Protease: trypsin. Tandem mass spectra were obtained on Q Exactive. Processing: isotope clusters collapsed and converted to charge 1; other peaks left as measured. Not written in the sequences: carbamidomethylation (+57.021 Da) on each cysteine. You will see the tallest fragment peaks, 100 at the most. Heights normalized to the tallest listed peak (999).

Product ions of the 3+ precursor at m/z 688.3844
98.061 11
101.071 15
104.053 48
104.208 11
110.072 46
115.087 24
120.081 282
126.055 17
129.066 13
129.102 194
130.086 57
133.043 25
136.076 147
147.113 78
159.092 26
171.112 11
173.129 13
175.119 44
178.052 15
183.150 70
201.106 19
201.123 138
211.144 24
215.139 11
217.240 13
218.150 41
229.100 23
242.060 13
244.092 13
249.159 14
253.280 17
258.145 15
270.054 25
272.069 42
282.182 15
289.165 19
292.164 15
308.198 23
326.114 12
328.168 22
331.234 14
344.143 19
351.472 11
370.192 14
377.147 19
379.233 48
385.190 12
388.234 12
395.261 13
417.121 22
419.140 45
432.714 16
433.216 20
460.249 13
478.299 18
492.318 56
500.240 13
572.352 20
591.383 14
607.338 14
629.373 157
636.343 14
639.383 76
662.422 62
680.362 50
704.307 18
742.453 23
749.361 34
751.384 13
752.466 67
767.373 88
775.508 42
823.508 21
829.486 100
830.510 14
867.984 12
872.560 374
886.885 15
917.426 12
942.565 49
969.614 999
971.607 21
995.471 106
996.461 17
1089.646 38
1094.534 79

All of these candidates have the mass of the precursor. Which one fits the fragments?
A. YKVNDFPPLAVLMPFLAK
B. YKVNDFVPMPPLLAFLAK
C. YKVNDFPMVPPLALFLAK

Answer: C

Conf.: 99%
Identified fragments:
* 104.053 = Imm-M
* 120.081 = Imm-F
* 129.102 = y1-18
* 130.086 = y1-17
* 136.076 = Imm-Y
* 147.113 = y1
* 183.150 = PL-28 internal
* 201.106 = PM-28 internal
* 201.123 = y2-17
* 211.144 = PL internal
* 218.150 = y2
* 229.100 = PM internal
* 282.182 = PLA internal
* 292.164 = b2
* 308.198 = PPL internal
* 328.168 = PMV internal
* 331.234 = y3
* 377.147 = NDF internal
* 379.233 = PPLA internal
* 432.714 = b7^2
* 478.299 = y4
* 492.318 = PPLAL internal
* 591.383 = y5
* 639.383 = PPLALF internal
* 662.422 = y6
* 749.361 = b6-18
* 767.373 = b6
* 775.508 = y7
* 872.560 = y8
* 969.614 = y9
* 995.471 = b8
* 1094.534 = b9